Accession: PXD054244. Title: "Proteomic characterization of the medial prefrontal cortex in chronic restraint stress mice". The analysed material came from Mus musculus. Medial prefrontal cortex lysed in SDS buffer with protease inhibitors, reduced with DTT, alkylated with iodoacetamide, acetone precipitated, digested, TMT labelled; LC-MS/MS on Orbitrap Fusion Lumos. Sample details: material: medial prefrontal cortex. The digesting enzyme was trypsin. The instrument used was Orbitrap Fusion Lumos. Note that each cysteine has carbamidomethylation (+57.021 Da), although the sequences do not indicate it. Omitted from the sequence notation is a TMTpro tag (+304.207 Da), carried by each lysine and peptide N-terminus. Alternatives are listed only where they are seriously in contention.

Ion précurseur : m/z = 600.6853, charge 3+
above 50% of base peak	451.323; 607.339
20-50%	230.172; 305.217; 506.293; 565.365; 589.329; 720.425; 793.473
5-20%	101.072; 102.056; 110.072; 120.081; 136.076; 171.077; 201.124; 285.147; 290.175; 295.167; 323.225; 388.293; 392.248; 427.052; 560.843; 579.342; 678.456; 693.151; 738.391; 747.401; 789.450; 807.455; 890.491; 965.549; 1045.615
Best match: SNTISTVDLNK
Probability correct: 0.99
Close rivals: none
Formula: C65[13C]14H136N16[15N]4O26 | Calculated mass: 1799.0286 Da | Matched intensity: 66% | Protein: GRB2-associated-binding protein 1 (Gab1, Q9QYY0) | Location: 386-396 | Precursor neutral mass: 1799.034 Da | Order not fixed by the main ion series: T6-V7
Assignments: 201.124 -> int. IS | 305.217 -> cleaved tag | 392.248 -> b1 | 451.323 -> y1 | 506.293 -> b2 | 565.365 -> y2 | 579.342 -> a3 | 589.329 -> b3-H2O | 607.339 -> b3 | 678.456 -> y3 | 720.425 -> b4 | 789.450 -> b5-H2O | 793.473 -> y4 | 807.455 -> b5 | 890.491 -> b6-H2O